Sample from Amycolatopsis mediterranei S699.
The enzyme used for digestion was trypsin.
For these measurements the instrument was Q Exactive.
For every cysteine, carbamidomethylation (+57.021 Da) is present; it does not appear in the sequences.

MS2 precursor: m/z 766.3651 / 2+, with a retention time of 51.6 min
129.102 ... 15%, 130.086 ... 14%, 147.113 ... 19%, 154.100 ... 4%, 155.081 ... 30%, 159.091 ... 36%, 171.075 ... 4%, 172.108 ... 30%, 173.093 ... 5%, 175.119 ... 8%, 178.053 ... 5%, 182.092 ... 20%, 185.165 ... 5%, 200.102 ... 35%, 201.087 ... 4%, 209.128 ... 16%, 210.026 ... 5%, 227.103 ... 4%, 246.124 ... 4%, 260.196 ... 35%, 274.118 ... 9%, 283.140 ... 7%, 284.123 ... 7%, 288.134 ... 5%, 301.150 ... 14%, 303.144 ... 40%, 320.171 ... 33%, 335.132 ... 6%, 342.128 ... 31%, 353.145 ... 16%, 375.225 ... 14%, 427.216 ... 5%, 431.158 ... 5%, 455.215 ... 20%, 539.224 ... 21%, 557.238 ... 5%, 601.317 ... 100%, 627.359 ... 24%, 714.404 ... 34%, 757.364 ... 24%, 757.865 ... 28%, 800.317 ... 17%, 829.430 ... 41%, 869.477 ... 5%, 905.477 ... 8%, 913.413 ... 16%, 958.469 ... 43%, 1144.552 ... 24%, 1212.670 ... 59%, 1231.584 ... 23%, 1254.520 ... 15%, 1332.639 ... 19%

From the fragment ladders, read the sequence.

From precursor m/z 766.3651 and charge 2+, the neutral mass comes to 1530.716 Da.

The y series is read from the C-terminus and starts from water plus a proton (19.018):
y1 147.113: +128.095 = K
y2 260.196: +113.083 = L/I
y3 375.225: +115.029 = D
y5 601.317: +226.092 = a mass that would fit E + P
y6 714.404: +113.087 = L/I
y7 829.430: +115.026 = D
y8 958.469: +129.039 = E
y9 1144.552: +186.083 = W
y10 1231.584: +87.032 = S
y11 1332.639: +101.055 = T
End of the y ladder to MH+: 199.08 = a mass that would fit A + Q

b series, N-terminal residue first, counted from a proton (1.007):
b2 200.102: +199.095 = a mass that would fit A + Q
b3 301.150: +101.048 = T

So far the sequence reads (199.095 Da)TSWEDL(226.092 Da)DLK, with masses in place of the unread parts. Read L as L or I.

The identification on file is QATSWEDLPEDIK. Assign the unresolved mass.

The gap of 199.095 is QA, calculated 199.096.
The gap of 226.092 is PE, calculated 226.095.
Its calculated mass is 1530.720 Da, and the precursor gives 1530.716.

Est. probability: 0.99
Peak labels:
* 129.102 = y1-18
* 130.086 = y1-17
* 147.113 = y1
* 155.081 = int. AT-18
* 159.091 = immonium W
* 172.108 = a2
* 173.093 = int. AT
* 182.092 = b2-18
* 200.102 = b2
* 227.103 = int. PE
* 246.124 = int. SW-28
* 260.196 = y2
* 274.118 = int. SW
* 283.140 = b3-18
* 284.123 = b3-17
* 301.150 = b3
* 342.128 = int. PED
* 375.225 = y3
* 431.158 = int. WED
* 455.215 = int. EDLP
* 557.238 = b5-17
* 601.317 = y5
* 714.404 = y6
* 757.364 = parent-18^2+
* 757.865 = parent-18^2+ isotope
* 800.317 = b7-18
* 829.430 = y7
* 913.413 = b8-18
* 958.469 = y8
* 1144.552 = y9
* 1231.584 = y10
* 1254.520 = b11-18
* 1332.639 = y11